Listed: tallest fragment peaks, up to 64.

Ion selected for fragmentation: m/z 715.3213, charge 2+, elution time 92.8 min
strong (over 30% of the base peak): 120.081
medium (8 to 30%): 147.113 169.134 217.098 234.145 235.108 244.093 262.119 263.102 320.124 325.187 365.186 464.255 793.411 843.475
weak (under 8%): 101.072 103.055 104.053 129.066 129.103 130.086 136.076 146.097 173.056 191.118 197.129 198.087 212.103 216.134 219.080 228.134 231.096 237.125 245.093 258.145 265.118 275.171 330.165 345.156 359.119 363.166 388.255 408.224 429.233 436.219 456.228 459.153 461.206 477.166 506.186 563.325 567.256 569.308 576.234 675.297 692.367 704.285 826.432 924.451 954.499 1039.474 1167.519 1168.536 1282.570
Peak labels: 101.072 = internal-GA-CO; 104.053 = Imm-M; 120.081 = Imm-F; 129.066 = internal-GA; 129.103 = y1-H2O; 130.086 = y1-NH3; 147.113 = y1; 173.056 = internal-DG; 216.134 = y2-H2O; 219.080 = internal-MS; 231.096 = internal-TE; 234.145 = y2; 235.108 = a2; 244.093 = internal-DGA; 245.093 = b2-H2O; 263.102 = b2; 320.124 = b3; 330.165 = internal-TEV; 359.119 = internal-DGAD; 365.186 = y3; 429.233 = internal-TEVV; 461.206 = internal-MTEV; 464.255 = y4; 477.166 = internal-DMTE; 506.186 = b5; 563.325 = y5; 692.367 = y6; 793.411 = y7; 924.451 = y8; 1039.474 = y9; 1282.570 = y12
Candidate: FDGADMTEVVMSK (99%)
Mods: none | Formula: C60H96N14O22S2 | Monoisotopic mass: 1428.6265 Da | Error: +1.1 ppm | Matched intensity: 69% | Bonds covered: 12 of 12 | Residues whose order the peaks leave open: none

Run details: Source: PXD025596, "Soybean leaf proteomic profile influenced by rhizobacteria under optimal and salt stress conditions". Sample organism: Glycine max. Recorded for this sample: material: leaf; setting: growth chamber, vermiculite; time: 28 days after planting. The digestion used trypsin. MS/MS acquired on Q Exactive HF.